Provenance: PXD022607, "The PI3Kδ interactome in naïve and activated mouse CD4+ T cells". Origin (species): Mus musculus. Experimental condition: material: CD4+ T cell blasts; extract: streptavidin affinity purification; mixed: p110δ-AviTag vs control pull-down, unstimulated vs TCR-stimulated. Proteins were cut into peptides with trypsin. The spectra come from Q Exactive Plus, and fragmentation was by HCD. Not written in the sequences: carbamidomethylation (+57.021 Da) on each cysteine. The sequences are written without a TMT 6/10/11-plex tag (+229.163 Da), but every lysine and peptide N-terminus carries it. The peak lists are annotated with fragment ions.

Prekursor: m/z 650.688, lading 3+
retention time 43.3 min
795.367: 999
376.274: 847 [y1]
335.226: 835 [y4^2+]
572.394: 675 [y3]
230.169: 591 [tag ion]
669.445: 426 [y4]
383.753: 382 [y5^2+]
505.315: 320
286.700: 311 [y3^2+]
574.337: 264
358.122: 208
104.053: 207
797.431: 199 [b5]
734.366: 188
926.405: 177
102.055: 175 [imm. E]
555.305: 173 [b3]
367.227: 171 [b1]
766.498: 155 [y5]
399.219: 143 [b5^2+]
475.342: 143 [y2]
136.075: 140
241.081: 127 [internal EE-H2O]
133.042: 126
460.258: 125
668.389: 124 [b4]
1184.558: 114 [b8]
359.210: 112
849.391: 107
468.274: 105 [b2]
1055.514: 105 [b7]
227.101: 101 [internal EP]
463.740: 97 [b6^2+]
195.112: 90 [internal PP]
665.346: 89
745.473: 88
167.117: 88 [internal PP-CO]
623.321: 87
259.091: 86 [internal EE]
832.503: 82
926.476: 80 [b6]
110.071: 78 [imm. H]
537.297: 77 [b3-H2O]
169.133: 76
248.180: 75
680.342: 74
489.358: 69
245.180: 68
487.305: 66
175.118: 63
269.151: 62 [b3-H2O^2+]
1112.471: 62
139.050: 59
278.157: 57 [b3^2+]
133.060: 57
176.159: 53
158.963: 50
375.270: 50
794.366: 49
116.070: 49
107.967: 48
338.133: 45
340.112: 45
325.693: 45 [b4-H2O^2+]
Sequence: HTSLEEEEPPPVK 99%
Mods: only the fixed ones
Formula: C81[13C]8H142N18[15N]2O28
Theoretical neutral mass: 1949.0512 Da
Source protein: Histone-lysine N-methyltransferase NSD3 (Nsd3, Q6P2L6)
Location: 455-467
Taxon: Mus musculus
Measured neutral mass: 1949.042 Da
Residues whose order the peaks leave open: none